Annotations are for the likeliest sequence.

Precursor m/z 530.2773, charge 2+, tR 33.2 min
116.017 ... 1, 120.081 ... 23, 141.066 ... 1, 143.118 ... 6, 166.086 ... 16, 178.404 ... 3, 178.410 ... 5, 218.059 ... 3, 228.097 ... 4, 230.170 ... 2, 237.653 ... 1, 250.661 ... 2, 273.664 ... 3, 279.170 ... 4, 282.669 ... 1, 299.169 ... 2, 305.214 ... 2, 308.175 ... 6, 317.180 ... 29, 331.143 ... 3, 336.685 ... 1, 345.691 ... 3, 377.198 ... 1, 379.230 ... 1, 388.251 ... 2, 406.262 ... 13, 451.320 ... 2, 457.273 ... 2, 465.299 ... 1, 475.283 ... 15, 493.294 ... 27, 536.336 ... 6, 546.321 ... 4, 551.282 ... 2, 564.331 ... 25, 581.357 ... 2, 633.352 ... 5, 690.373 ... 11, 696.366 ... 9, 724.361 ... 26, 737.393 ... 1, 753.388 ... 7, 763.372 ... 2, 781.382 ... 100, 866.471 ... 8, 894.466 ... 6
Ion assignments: 120.081 = immonium F, 166.086 = y1, 218.059 = int. C[Carbamidomethyl]G, 279.170 = y2, 305.214 = tag ion, 331.143 = int. C[Carbamidomethyl]GL, 406.262 = b1, 465.299 = a2, 475.283 = b2-H2O, 493.294 = b2, 536.336 = a3, 546.321 = b3-H2O, 564.331 = b3, 696.366 = a4, 724.361 = b4, 753.388 = a5, 763.372 = b5-H2O, 781.382 = b5, 866.471 = a6, 894.466 = b6
Interpretation: [TMTpro]-TSAC[Carbamidomethyl]GLF
Probability correct: 99%
Mods: a TMTpro tag on the N-terminus and carbamidomethylation on C4
Formula: C40[13C]7H75N9[15N]2O14S
Calculated mass: 1058.5391 Da
Mass error: +0.9 ppm
Intensity explained: 75%
Bonds covered: 6 of 6
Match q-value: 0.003
Measured neutral mass: 1058.540 Da
Peptide ends: one end was not made by the enzyme
Residues whose order the peaks leave open: none

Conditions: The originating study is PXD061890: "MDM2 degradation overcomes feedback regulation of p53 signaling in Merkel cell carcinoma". Sample organism: Homo sapiens. The protease used was trypsin. Acquisition: HCD on Orbitrap Fusion Lumos.